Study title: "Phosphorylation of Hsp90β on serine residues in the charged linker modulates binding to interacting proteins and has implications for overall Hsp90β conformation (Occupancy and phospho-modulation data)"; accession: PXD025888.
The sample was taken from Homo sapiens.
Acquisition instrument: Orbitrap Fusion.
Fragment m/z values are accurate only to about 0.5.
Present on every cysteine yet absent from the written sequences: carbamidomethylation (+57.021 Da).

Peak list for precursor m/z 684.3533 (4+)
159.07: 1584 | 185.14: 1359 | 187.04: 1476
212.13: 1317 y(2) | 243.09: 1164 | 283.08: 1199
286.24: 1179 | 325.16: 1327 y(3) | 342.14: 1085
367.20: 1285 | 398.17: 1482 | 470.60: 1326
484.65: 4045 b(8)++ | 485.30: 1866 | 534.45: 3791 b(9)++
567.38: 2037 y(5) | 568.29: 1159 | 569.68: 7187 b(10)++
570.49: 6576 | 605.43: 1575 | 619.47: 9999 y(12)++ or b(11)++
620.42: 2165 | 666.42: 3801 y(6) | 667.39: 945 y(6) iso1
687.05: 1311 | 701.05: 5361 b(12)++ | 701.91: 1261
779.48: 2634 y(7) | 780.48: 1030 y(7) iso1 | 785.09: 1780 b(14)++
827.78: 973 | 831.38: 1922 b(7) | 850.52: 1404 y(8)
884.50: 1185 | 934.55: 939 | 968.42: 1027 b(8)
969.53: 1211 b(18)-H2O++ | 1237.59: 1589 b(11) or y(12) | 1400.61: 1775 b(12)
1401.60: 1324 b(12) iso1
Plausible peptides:
1) IR[+10.0083]YESGDHVAVYPANDSALVNQLGK[+8.0142] (99%)
Modifications: a heavy SILAC label on R2 and a heavy SILAC label on K25
Elemental formula: C107[13C]12H186N28[15N]6O39
Precursor error: -0.0 ppm
Explained intensity: 63%
Protein: NADPH--cytochrome P450 reductase (POR, P16435)
Observed mass: 2733.384 Da
Order not fixed by the main ion series: I1-D7, V11-Y12, P13-A14, N15-S17, N21-Q22, G24-K25